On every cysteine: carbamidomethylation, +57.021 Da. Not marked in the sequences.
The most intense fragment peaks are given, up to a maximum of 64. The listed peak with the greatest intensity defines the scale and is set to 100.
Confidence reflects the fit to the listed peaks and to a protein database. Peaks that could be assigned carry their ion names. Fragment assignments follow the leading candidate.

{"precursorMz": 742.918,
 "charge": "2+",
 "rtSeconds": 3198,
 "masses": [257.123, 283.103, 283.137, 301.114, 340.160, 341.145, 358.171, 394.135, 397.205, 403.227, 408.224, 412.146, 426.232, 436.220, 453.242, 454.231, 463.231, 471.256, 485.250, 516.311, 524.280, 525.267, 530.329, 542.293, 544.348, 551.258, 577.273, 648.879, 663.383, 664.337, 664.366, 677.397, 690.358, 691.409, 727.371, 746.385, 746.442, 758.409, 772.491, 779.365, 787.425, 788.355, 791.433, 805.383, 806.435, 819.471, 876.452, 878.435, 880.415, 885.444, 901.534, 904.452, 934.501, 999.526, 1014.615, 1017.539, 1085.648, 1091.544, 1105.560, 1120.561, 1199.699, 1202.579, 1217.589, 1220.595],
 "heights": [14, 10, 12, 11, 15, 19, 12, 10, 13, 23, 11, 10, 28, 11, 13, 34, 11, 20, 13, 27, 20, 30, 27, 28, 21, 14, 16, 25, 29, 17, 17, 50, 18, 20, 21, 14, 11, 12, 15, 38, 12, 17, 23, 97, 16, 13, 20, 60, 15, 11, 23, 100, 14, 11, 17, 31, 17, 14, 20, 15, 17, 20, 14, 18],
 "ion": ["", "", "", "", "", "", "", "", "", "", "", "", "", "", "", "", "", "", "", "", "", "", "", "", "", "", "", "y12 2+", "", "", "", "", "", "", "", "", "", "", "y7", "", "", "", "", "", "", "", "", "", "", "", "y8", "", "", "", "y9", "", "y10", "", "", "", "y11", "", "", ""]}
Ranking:
  TSPNALELLQLSAK 90%
Modified residues: none
Formula: C65H113N17O22
Calculated mass: 1483.8246 Da
Neutral mass: 1483.821 Da
Order not shown by the fragments: T1-S2, L8-K14

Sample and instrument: In terms of species, the sample is from Arabidopsis thaliana. The study asks how the kinetochore protein KNL2 is degraded in Arabidopsis and tests the role of the APC/C ubiquitin ligase. Tagged KNL2 was affinity-purified from Arabidopsis suspension cells, and the co-purified proteins were identified by gel-based LC-MS/MS to find interaction partners, including ubiquitin-pathway proteins. The protein sample was treated with trypsin for digestion. Measurements were performed with maXis as the instrument.